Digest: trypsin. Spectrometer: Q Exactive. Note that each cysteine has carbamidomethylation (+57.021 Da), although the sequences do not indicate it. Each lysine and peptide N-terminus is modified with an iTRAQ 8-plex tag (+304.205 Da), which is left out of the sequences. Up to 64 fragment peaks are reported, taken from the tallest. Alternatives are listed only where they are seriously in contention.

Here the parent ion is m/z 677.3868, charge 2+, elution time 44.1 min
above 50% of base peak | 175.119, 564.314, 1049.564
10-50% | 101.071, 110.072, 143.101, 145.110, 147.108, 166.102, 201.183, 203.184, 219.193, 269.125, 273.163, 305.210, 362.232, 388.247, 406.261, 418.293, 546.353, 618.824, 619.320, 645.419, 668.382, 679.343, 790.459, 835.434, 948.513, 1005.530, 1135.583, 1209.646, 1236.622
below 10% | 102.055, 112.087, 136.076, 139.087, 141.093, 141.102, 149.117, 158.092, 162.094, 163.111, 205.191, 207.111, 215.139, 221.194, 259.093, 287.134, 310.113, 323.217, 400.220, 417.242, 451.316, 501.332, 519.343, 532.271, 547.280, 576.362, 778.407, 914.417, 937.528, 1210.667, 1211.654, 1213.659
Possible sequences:
- TIGVDFLER (0.99)
Modifications: only the fixed ones | Chemical formula: C54[13C]7H100N15[15N]O18 | Error: -1.2 ppm | Intensity explained: 41% | Bond coverage: 7 of 8 | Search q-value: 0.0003 | Measured neutral mass: 1352.759 Da | Stretches of unproven order: L7-E8
Peaks accounted for: 102.055 imm. E, 112.087 imm. R-NH3, 158.092 y(1)-NH3, 175.119 y(1), 287.134 y(2)-NH3, 305.210 tag ion, 400.220 y(3)-NH3, 406.261 b(1), 417.242 y(3), 501.332 b(2)-H2O, 519.343 b(2), 547.280 y(4)-NH3, 564.314 y(4), 576.362 b(3), 668.382 prec-H2O 2+, 679.343 y(5), 778.407 y(6), 790.459 b(5), 835.434 y(7), 937.528 b(6), 948.513 y(8)